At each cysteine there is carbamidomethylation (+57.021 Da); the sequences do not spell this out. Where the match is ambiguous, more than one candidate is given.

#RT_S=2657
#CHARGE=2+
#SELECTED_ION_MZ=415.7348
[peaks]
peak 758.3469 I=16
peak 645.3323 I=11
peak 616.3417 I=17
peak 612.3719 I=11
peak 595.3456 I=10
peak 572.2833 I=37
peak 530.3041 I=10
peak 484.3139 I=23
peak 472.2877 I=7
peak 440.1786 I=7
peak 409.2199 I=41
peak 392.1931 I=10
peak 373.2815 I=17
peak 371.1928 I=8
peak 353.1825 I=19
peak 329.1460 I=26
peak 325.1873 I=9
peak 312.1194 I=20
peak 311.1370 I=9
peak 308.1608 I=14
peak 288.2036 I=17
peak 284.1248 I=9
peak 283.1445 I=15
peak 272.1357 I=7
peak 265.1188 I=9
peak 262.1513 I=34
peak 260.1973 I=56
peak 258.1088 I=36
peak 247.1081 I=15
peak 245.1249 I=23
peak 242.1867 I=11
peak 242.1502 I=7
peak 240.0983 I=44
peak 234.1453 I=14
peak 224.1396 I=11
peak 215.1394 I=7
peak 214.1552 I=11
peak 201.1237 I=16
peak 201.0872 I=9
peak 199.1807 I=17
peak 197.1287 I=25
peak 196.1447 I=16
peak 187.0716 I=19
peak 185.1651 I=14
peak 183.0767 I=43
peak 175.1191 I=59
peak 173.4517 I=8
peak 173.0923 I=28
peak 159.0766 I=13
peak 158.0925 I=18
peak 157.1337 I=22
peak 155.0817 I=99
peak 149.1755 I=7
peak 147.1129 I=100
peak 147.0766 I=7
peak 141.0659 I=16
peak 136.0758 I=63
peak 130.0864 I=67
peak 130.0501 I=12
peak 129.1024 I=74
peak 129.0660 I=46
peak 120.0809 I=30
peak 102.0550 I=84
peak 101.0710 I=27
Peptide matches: {"EAEQLLK": "highly likely, 95%"}
PTMs: none
Matched intensity: 40%
Backbone bonds with an ion: 4 of 6
Species: Fusobacterium nucleatum
Order not shown by the fragments: E1-A2, E3-Q4
What each peak is:
- immonium Q, 101.0710
- a1, 102.0550
- y1-H2O, 129.1024
- y1-NH3, 130.0864
- y1, 147.1129
- a2, 173.0923
- b2-H2O, 183.0767
- b2, 201.0872
- y2-H2O, 242.1867
- y2, 260.1973
- internal AEQ-H2O, 311.1370
- b3-H2O, 312.1194
- internal AEQ, 329.1460
- internal EQL-H2O, 353.1825
- internal EQL, 371.1928
- y3, 373.2815
- b4-H2O, 440.1786
- y4-NH3, 484.3139
- y5-H2O, 612.3719
Likely interfering peptide: AGEYFSR (2+, m/z 415.20): b2 129.0660, y1 175.1191, b3 258.1088, y2 262.1513, y3 409.2199, y4 572.2833, y6 758.3469

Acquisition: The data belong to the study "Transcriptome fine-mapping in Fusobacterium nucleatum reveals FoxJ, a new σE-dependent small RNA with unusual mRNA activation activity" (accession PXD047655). Sample from Fusobacterium nucleatum subsp. nucleatum ATCC 23726. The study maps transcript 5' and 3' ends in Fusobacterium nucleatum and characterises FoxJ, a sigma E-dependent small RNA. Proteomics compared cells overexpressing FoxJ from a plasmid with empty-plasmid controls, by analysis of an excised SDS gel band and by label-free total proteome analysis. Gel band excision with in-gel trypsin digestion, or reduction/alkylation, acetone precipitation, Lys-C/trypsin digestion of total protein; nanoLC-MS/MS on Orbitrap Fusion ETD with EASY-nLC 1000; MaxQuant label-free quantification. The sample: strain: ATCC 23726; material: cells; genome: NZ_CP028109.1. Peptides were produced with trypsin as the protease. Spectra from Orbitrap Fusion, fragmentation method HCD.